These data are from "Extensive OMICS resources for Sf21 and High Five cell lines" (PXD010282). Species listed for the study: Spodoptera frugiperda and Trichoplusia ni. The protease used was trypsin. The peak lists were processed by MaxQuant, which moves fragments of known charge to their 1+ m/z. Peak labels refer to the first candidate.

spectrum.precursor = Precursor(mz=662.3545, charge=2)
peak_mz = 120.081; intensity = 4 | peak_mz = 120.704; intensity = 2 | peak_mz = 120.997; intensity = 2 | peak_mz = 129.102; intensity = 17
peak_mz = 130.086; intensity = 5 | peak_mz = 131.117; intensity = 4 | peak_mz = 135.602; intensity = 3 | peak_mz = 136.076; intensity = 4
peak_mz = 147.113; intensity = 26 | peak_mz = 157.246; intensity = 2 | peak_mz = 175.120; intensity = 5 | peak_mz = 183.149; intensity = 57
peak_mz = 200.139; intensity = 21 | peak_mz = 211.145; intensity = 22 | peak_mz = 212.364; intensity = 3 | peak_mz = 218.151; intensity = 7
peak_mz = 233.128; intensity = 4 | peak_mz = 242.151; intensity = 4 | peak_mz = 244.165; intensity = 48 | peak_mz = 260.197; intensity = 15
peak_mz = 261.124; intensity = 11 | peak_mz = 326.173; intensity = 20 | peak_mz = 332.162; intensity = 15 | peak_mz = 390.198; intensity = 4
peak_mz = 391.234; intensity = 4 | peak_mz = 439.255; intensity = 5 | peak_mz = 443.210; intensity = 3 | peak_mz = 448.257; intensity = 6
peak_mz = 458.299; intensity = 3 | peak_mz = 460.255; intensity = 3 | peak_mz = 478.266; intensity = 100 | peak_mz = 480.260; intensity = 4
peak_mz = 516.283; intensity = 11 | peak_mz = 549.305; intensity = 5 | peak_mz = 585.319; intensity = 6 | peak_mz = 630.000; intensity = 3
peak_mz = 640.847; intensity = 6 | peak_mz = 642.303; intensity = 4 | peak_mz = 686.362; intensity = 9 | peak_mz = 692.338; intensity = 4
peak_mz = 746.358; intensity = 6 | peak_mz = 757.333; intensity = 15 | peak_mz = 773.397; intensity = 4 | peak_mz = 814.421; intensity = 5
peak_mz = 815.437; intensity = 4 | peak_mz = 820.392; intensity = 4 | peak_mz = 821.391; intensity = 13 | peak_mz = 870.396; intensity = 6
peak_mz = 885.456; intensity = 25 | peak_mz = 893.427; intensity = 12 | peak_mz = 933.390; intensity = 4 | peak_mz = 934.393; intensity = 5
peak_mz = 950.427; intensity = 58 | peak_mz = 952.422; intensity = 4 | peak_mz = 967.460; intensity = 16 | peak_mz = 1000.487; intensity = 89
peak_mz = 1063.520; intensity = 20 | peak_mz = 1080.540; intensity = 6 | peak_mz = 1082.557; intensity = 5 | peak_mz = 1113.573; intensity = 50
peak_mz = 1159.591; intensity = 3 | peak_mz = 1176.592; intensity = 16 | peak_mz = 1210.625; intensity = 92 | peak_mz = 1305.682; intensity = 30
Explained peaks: 147.113 -> y1 +K; 244.165 -> y2 +P; 391.234 -> y3 +F; 448.257 -> y4 +G; 585.319 -> y5 +H; 686.362 -> y6 +T; 814.421 -> y7 +Q; 885.456 -> y8 +A; 1000.487 -> y9 +D; 1113.573 -> y10 +I; 1210.625 -> y11 +P; 211.145 -> b2 +LP; 439.255 -> b4 +ID; 1080.540 -> b10; 129.102 -> y1-H2O; 130.086 -> y1-NH3; 1063.520 -> b10-NH3; 1159.591 -> b11-H2O; 183.149 -> a2; 326.173 -> internal PID; 120.081 -> F immonium
Sequence: LPIDAQTHGFPK
Probability: 0.99
Modifications: none
Molecular formula: C61H94N16O17
Error: -2.9 ppm
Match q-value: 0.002
Organism: Trichoplusia ni
Neutral mass: 1322.694 Da
Peptide ends: one end was not made by the enzyme
Residues whose order the peaks leave open: none